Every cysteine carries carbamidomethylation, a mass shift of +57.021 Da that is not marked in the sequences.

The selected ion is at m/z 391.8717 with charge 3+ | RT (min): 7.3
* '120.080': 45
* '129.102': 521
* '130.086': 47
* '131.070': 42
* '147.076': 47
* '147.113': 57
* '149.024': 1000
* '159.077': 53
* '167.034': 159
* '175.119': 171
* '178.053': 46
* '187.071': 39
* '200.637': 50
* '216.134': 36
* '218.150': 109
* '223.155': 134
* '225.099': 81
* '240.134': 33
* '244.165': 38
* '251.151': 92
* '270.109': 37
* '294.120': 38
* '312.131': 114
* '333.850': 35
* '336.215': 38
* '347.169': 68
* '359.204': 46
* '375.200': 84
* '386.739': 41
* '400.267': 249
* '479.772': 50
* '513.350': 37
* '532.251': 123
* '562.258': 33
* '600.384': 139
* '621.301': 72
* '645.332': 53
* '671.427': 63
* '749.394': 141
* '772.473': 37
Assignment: SSHIPYRDAK
How sure: 0.90
Competing matches: nothing close
Formula: C51H80N16O16 | Calculated monoisotopic mass: 1172.5938 Da | Precursor error: -0.5 ppm | Share of listed intensity explained: 28% | Bonds covered: 5 of 9 | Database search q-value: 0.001 | Species: Mus musculus | Residues the ladder does not order: P5-D8
Fragment assignments: {"y1": 147.113, "y2": 218.150, "y6": 749.394, "y6++": 375.200, "y8+++": 333.850, "b3": 312.131, "y1-H2O": 129.102, "y1-NH3": 130.086, "b3-H2O": 294.120, "a2": 147.076}
Probably mixed in: SKDATASLPKR, 3+, precursor 391.89. Ions: y1 175.119, b2 216.134, y3 400.267, y4 513.350, y5 600.384, y7 772.473

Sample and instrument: The material is from Mus musculus. Adult mouse testis lysate in nondenaturing buffer; IP with anti-SMG6, anti-SMG7 or rabbit IgG on Dynabeads Protein G; washed; nanoLC (C18, 30 min gradient) Orbitrap MS with HCD data-dependent acquisition. Sample conditions: material: testis lysate; treatment: control immunoprecipitation with rabbit IgG. Peptides were generated by digestion with trypsin. Instrument = LTQ Orbitrap Elite; fragmentation = HCD.